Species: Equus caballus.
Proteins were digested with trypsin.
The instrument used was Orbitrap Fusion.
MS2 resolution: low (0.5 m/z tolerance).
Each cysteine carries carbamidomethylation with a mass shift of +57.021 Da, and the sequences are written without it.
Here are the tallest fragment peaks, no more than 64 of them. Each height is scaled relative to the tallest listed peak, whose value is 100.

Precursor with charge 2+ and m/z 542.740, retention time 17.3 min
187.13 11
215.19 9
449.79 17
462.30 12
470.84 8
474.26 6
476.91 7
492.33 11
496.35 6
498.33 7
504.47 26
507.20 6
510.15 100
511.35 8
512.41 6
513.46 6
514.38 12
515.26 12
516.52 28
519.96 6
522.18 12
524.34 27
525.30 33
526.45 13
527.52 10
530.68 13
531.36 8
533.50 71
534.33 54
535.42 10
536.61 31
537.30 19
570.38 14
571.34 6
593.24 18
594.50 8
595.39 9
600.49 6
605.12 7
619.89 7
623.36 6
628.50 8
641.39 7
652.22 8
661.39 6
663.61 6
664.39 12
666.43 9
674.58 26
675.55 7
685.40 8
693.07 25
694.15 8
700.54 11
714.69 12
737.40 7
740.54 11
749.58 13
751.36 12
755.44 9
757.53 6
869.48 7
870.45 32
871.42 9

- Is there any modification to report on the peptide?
  No, nothing to report.

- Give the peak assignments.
  m/z 462.30: y4+
m/z 593.24: y5+ +M
m/z 664.39: y6+ +A
m/z 751.36: y7+ +S
m/z 449.79: y8++ +F
m/z 187.13: b2+ +AD
m/z 492.33: b5+ +FSA
m/z 623.36: b6+ +M
m/z 474.26: b5-H2O+
m/z 533.50: precursor-H2O++

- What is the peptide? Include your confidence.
  ADFSAMSAER, probability 99%